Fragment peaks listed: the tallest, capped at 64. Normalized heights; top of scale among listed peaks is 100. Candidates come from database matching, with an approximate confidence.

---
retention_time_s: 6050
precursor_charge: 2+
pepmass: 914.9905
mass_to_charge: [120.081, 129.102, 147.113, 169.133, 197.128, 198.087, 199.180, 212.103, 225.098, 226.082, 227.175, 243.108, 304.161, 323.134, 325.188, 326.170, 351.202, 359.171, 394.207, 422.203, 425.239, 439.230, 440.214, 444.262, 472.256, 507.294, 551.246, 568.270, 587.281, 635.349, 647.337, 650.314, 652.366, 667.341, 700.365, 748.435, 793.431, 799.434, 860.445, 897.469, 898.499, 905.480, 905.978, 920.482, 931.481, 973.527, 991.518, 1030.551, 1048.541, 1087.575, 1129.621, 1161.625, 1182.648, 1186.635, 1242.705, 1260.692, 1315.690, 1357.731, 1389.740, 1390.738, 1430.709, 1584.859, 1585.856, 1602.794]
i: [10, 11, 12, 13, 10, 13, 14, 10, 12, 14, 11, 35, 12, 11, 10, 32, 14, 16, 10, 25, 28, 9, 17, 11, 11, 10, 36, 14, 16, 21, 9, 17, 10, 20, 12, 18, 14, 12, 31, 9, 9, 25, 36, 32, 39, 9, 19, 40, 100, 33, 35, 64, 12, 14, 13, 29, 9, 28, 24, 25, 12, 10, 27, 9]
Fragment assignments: 147.113 [y1 +K]; 647.337 [y7]; 931.481 [y10 +GNI]; 1030.551 [y11 +V]; 1129.621 [y12 +V]; 1242.705 [y13 +I]; 1357.731 [y14 +D]; 1584.859 [y16 +NI]; 359.171 [b3 +FPN]; 472.256 [b4 +I]; 587.281 [b5 +D]; 700.365 [b6 +I]; 799.434 [b7 +V]; 898.499 [b8 +V]; 1182.648 [b11 +GNI]; 129.102 [y1-18]; 444.262 [a4]; 325.188 [PNI internal]; 440.214 [PNID internal]; 652.366 [PNIDIV internal]; 120.081 [imm. F]
Assignment: FPNIDIVVGNIATGEAAK
Confidence in the match: 99%
Modified residues: none; Monoisotopic mass: 1827.9731 Da; Precursor error: -3.6 ppm; Matched intensity: 27%; Bonds covered: 9 of 17; Residues whose order the peaks leave open: F1-P2, G9-I11, A12-A17
Likely also present: QNPVEVIGAGDIGAGVGFK (2+), giving 243.108 [b2]; 351.202 [y3]; 439.230 [b4]; 507.294 [y5]; 568.270 [b5]; 635.349 [y7]; 667.341 [b6]; 748.435 [y8]; 920.482 [y10]; 991.518 [y11]; 1048.541 [y12]; 1161.625 [y13]; 1260.692 [y14]; 1389.740 [y15]; 1585.856 [y17]

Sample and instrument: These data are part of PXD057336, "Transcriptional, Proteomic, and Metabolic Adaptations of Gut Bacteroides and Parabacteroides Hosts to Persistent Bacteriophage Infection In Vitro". Proteolysis: trypsin. For these measurements the instrument was Orbitrap Exploris 480 and fragmentation was done by HCD.